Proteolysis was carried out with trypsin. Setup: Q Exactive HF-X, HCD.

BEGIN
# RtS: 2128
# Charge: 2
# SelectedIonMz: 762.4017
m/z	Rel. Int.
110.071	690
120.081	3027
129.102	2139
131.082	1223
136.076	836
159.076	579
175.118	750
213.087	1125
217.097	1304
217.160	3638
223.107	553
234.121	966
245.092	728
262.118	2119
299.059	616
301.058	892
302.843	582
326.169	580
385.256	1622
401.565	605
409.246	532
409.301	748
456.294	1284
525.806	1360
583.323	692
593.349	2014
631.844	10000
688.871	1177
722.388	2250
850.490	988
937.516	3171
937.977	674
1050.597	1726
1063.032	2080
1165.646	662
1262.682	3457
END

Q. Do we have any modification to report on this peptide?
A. No modification to report.

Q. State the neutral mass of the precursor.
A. Neutral mass = 2 × (m/z − 1.00728) = 1522.789 Da.

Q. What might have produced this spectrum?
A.
#1 FNPDLSKEHAPIR | 99%

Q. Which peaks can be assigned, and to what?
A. 110.071 H immonium, 120.081 F immonium, 175.118 y_1, 213.087 int PD, 234.121 a_2, 245.092 b_2-NH3, 262.118 b_2, 326.169 int PDL, 385.256 y_3, 456.294 y_4, 525.806 y_9++, 583.323 y_10++, 593.349 y_5, 631.844 y_11++, 688.871 y_12++, 722.388 y_6, 850.490 y_7, 937.516 y_8, 1050.597 y_9, 1165.646 y_10, 1262.682 y_11

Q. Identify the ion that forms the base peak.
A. The peak at m/z 631.844 is assigned to y_11++, which represents the last 11 residues (PDLSKEHAPIR), charge 2+.

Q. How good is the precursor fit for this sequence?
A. The calculated m/z equals 762.4019; accordingly, the error equals -0.2 ppm.

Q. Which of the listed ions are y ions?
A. y1, y3, y4, y5, y6, y7, y8, y9, y10, y11 and y12.

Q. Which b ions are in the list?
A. b2.